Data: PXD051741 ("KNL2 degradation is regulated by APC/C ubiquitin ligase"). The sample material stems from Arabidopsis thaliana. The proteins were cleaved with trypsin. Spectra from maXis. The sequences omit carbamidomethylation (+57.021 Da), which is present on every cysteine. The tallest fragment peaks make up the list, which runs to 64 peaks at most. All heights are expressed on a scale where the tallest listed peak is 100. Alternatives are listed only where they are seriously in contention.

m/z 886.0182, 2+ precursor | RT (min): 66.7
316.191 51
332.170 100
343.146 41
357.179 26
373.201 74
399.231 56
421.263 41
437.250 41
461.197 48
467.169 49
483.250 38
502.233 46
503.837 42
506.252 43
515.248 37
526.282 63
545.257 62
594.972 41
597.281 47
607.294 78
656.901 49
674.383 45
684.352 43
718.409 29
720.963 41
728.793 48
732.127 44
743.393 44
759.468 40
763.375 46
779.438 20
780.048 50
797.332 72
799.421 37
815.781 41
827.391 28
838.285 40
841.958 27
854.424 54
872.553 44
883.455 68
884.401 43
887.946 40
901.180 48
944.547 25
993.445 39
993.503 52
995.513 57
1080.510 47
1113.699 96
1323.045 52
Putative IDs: {"TSAADVLQLLTGSLLLR": "fairly confident"}
PTMs: none
Monoisotopic mass: 1770.0251 Da
Intensity explained: 10%
Cleavages seen: 4 of 16
Source protein: Pumilio homolog 24 (APUM24, Q9LRZ3)
Species: Arabidopsis thaliana
Observed mass: 1770.022 Da
Assigned peaks:
* 545.26 = b6+
* 759.47 = y7+
* 872.55 = y8+
* 1113.70 = y10+